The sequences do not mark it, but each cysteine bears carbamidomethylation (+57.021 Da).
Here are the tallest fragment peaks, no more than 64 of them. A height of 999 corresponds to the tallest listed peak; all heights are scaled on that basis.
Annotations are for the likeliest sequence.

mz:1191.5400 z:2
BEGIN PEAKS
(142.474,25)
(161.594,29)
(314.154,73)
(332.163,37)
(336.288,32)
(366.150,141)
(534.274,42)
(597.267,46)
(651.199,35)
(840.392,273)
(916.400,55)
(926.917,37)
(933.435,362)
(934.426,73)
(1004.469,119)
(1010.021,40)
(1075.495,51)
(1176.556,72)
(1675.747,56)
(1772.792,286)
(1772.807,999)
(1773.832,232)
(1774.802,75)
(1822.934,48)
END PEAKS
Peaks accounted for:
314.154,b3-H2O
332.163,b3
366.150,SMF internal
597.267,PPWTD internal
916.400,y9-NH3
933.435,y9
1004.469,y10
1075.495,y11
1176.556,y12
1675.747,y16
1772.807,y17
Best match: ISMFMPPWTDTAAPSSSNANEK 90%
PTMs: none | Formula: C103H156N26O35S2 | Theoretical neutral mass: 2381.0668 Da | Cleavages seen: 7 of 21 | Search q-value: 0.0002 | Source protein: Uncharacterized protein LOC113506337 isoform X1 (LOC113506337, A0A7E5WXF5) | Precursor neutral mass: 2381.065 Da

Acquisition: Species listed for the study: Spodoptera frugiperda and Trichoplusia ni. The proteins underwent trypsin digestion. Multiply charged fragments may be listed at their singly charged m/z, since the data were charge-deconvoluted.